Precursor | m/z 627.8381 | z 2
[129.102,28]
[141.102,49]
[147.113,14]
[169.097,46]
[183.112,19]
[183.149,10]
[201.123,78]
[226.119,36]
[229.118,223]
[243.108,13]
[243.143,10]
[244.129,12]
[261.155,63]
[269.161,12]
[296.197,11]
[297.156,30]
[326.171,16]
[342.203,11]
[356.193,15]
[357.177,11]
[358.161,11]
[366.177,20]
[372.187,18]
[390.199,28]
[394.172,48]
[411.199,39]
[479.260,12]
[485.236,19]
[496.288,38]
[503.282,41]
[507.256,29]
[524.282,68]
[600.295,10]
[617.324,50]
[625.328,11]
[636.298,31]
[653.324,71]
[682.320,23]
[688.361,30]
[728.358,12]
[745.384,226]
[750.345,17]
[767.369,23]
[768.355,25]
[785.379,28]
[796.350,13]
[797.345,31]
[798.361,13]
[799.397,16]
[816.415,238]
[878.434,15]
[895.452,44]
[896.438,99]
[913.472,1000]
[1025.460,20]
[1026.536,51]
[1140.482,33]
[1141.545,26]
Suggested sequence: IDIPAGANLENK
P(correct): 0.99
Other contenders: none found
Modifications: none
Calculated monoisotopic mass: 1253.6616 Da
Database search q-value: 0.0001
Residues whose order the peaks leave open: I1-D2
Marked peaks: 129.102 [y1-18], 141.102 [internal PA-28], 147.113 [y1], 169.097 [internal PA], 201.123 [a2], 226.119 [internal PAG], 229.118 [b2], 243.108 [internal GAN], 243.143 [y2-18], 244.129 [y2-17], 261.155 [y2], 297.156 [internal PAGA], 326.171 [internal DIP], 342.203 [b3], 356.193 [internal GANL], 357.177 [internal NLE], 372.187 [y3-18], 390.199 [y3], 411.199 [internal PAGAN], 503.282 [y4], 524.282 [internal PAGANL], 600.295 [y5-17], 617.324 [y5], 688.361 [y6], 728.358 [y7-17], 745.384 [y7], 799.397 [y8-17], 816.415 [y8], 896.438 [y9-17], 913.472 [y9]

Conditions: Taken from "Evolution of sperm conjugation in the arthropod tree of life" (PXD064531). Protease used: trypsin. The instrument in this experiment was Orbitrap Fusion Lumos.